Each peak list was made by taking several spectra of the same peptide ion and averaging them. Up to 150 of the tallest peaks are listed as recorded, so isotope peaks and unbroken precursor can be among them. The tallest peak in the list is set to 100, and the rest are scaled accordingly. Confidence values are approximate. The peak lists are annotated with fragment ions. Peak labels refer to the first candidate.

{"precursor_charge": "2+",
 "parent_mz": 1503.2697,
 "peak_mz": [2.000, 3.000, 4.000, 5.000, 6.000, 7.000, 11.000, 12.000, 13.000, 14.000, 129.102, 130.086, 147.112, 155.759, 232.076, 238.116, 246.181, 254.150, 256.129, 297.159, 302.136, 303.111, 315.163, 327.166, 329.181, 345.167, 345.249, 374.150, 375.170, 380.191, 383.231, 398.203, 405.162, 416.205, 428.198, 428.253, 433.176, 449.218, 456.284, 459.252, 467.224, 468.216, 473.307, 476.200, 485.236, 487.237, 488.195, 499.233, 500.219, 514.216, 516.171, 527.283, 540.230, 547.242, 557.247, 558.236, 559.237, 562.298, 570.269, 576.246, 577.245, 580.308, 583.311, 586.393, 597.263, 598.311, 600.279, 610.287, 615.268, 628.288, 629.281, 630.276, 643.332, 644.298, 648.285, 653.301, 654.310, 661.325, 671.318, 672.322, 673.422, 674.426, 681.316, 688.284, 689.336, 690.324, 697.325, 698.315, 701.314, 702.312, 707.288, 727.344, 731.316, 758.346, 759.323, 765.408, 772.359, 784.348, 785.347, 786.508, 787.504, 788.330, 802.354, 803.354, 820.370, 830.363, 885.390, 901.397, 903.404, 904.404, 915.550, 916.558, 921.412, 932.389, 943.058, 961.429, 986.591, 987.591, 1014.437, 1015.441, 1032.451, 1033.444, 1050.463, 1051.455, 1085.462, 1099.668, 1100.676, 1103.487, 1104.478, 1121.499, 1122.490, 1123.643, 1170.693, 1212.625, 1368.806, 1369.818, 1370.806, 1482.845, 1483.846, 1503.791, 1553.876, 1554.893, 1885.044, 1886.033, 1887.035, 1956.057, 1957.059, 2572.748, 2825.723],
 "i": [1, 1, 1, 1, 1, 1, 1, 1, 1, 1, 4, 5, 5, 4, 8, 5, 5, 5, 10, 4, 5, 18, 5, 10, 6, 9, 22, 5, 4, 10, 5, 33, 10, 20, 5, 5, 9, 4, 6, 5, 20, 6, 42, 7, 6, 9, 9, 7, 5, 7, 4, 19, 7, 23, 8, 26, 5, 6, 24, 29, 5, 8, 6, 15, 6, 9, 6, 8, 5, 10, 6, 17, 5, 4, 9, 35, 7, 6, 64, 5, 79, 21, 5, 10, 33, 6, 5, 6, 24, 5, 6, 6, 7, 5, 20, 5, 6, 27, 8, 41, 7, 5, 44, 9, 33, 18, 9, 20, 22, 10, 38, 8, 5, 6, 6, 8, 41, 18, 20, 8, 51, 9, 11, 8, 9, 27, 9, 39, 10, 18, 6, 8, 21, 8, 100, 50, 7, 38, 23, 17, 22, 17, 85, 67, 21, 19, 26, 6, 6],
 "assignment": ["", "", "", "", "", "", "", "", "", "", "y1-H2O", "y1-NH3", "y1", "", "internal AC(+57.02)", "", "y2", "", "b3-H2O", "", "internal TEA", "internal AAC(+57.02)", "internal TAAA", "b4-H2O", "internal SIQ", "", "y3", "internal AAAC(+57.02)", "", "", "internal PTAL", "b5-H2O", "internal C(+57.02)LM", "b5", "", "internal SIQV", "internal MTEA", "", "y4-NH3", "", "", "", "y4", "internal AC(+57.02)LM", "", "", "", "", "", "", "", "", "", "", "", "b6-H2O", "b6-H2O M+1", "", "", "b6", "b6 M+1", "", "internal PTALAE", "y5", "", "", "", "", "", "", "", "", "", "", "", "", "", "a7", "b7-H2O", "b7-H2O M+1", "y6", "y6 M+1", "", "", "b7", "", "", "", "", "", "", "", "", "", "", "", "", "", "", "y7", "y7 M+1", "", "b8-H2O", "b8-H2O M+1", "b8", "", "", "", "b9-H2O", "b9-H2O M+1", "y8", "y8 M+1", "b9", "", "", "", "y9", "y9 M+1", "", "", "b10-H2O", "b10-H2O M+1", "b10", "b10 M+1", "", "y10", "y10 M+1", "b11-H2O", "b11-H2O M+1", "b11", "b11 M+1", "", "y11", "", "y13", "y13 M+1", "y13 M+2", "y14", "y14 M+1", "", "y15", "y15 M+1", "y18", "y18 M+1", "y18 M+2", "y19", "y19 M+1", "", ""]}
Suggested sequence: TTAAAC(+57.02)LMTEAPSFANPTALAELSIQVVK - very strong, 99%
Modifications: carbamidomethylation on C6; Formula: C131H217N33O43S2; Explained intensity: 70%; Bonds covered: 21 of 28; Source protein: Aspartate--tRNA ligase (aspS, P21889); Location: 557-585; Protein's organism: Escherichia coli; Order taken from the database: T1-A5, P12-F14, P17-T18

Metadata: Taxonomy: Escherichia coli. These are HCD spectra.